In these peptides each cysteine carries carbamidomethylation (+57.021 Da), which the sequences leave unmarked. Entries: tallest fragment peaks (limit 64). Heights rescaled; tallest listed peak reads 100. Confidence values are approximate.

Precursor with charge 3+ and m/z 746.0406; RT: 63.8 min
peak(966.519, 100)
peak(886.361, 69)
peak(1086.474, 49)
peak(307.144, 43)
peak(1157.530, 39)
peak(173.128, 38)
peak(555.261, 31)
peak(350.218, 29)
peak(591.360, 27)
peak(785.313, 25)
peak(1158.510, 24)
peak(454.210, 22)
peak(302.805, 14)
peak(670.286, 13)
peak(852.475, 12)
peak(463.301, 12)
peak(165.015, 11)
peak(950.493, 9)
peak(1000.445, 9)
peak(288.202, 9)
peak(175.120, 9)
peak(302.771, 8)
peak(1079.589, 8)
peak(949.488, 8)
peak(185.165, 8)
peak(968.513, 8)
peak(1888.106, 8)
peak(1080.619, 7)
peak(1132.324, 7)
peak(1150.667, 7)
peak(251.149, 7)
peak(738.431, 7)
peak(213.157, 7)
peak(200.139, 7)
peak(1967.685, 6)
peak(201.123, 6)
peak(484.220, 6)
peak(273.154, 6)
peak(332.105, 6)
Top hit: VIHLQFNNIASITDDTFCK
Chance of being right: 99%
Modifications: only the fixed ones
Chemical formula: C99H154N26O31S
Calculated mass: 2235.0994 Da
Intensity explained: 79%
Bond coverage: 15 of 18
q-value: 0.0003
Protein's organism: Homo sapiens
Precursor neutral mass: 2235.100 Da
Stretches of unproven order: V1-I2, S11-I12, C18-K19
Interpreted peaks: {"173.128": "int SI-CO", "185.165": "a2", "201.123": "int SI", "213.157": "b2", "251.149": "int IH", "307.144": "y2", "350.218": "b3", "454.210": "y3", "463.301": "b4", "555.261": "y4", "591.360": "b5", "670.286": "y5", "738.431": "b6", "785.313": "y6", "852.475": "b7", "886.361": "y7", "949.488": "b8-NH3", "950.493": "b8-NH3 isotope", "966.519": "b8", "1079.589": "b9", "1086.474": "y9", "1157.530": "y10"}

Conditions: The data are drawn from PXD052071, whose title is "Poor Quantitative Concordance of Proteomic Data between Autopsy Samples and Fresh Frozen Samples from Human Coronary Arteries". The sample analysed here came from Homo sapiens. The sample: material: left anterior descending coronary artery, proximal segment. Proteolysis was carried out with trypsin. The fragmentation method was HCD, and the measurements were made on Q Exactive HF.